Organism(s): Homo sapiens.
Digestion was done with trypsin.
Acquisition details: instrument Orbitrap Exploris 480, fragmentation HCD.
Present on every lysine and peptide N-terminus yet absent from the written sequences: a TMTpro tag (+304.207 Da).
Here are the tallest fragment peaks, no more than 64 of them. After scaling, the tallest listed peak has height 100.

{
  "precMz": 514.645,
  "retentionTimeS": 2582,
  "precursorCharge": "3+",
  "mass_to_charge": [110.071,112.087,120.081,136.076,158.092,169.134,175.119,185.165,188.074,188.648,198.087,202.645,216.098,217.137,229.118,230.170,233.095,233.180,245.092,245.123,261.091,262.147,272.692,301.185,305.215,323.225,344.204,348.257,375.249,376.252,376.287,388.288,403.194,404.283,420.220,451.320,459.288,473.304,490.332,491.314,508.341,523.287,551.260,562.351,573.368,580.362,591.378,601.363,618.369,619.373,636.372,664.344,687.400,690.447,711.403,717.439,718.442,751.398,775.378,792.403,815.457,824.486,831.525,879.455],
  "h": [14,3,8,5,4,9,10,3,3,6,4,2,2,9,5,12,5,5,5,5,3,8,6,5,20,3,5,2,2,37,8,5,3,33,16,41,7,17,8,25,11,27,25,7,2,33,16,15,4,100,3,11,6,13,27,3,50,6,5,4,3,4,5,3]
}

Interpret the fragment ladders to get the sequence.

Precursor (3+) at m/z 514.645: neutral mass 1540.913 Da.

y series (read from the C-terminus; start 19.018, water plus a proton):
y1 451.320: +432.302 = K(+304.21)
y2 580.362: +129.042 = E
y3 711.403: +131.041 = M
y4 824.486: +113.083 = L/I
Interval from the last y ion to the full peptide (MH+): 717.43 = a gap, not read here

b ladder as read from the N-terminus, with a proton (1.007) as the base:
b1 404.283: +403.276 = V with the terminal +304.21
b2 491.314: +87.031 = S
b3 619.373: +128.059 = Q
b4 718.442: +99.069 = V
b5 831.525: +113.083 = L/I
Spacing between the final b ion and MH+ minus water: 692.38 = a gap, not read here

The matched peptide is VSQVIMEK, calculated mass 1540.914 Da. Note that the steps do not separate L from I.

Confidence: 99%
Fragment annotation: b3 at 619.373 | b4 at 718.442 | y1 at 451.320 | b1 at 404.283 | y2 at 580.362 | y3 at 711.403 | b2 at 491.314 | tag ion at 305.215 | b2-H2O at 473.304 | a3 at 591.378 | b3-H2O at 601.363 | a4 at 690.447 | a1 at 376.287 | y2-H2O at 562.351 | b5 at 831.525 | ME-CO internal at 233.095 | y4 at 824.486 | SQ-H2O internal at 198.087 | ME internal at 261.091 | SQ internal at 216.098